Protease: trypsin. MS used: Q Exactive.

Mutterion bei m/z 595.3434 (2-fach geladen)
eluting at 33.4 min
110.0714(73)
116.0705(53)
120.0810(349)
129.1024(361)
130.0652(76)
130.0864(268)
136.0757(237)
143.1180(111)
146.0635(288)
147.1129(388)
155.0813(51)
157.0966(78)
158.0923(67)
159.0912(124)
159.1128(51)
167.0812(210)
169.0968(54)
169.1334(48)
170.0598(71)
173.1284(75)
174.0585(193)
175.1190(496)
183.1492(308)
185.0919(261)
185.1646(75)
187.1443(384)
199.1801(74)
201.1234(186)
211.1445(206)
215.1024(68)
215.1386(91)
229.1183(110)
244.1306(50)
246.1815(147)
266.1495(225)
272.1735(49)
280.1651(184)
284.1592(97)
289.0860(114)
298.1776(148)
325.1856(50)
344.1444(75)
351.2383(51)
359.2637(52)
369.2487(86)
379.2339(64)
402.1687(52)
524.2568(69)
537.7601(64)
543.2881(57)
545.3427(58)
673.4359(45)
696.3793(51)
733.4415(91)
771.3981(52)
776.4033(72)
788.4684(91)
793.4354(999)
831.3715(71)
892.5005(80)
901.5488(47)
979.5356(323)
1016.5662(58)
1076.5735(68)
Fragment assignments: 120.0810 immonium F; 158.0923 y1-NH3; 175.1190 y1; 183.1492 a2; 211.1445 b2; 266.1495 int. PSV-H2O; 280.1651 b3-H2O; 284.1592 int. PSV; 298.1776 b3; 325.1856 int. PLN; 379.2339 b4-H2O; 696.3793 y5; 776.4033 y6-NH3; 793.4354 y6; 892.5005 y7; 979.5356 y8; 1076.5735 y9
Leading candidate: LPSVPLNFFR (0.45); LPSVPINFFR (0.45)
Neutral mass: 1188.672 Da